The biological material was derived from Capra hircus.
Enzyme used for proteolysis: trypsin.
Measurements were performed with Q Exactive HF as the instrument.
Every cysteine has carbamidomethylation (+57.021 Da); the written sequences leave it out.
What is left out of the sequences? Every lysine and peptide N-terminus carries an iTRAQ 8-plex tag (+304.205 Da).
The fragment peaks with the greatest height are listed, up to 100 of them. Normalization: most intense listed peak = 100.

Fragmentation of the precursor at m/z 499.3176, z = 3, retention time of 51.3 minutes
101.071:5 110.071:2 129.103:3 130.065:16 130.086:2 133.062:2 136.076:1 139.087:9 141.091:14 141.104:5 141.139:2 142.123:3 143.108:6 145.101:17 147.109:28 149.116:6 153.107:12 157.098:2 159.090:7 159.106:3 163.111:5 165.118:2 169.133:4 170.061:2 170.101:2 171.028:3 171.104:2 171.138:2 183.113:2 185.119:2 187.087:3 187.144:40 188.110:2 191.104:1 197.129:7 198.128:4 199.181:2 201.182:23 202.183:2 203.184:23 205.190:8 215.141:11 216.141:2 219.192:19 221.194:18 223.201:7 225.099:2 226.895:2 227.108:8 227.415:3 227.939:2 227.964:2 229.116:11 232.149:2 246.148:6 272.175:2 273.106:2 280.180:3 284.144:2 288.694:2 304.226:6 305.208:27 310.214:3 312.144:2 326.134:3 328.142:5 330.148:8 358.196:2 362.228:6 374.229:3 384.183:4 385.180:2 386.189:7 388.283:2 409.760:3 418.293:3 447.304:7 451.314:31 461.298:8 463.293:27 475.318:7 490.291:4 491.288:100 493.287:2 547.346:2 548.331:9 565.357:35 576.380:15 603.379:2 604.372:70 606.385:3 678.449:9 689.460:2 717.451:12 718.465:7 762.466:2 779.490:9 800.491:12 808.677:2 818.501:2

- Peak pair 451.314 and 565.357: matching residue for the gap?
  It works out to 114.043, which fits asparagine (N) (residue mass 114.043).

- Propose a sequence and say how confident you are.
  WLITLNK
Assignment confidence: 98%

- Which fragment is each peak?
  y1 451.314
y2 565.357
y4 779.490
b1 491.288
b2 604.372
b3 717.451
b4 818.501
y2-H2O 547.346
y2-NH3 548.331
y4-NH3 762.466
b4-H2O 800.491
a1 463.293
a2 576.380
a3 689.460
imm W 159.090
intact tag 305.208

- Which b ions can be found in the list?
  b1, b2, b3 and b4.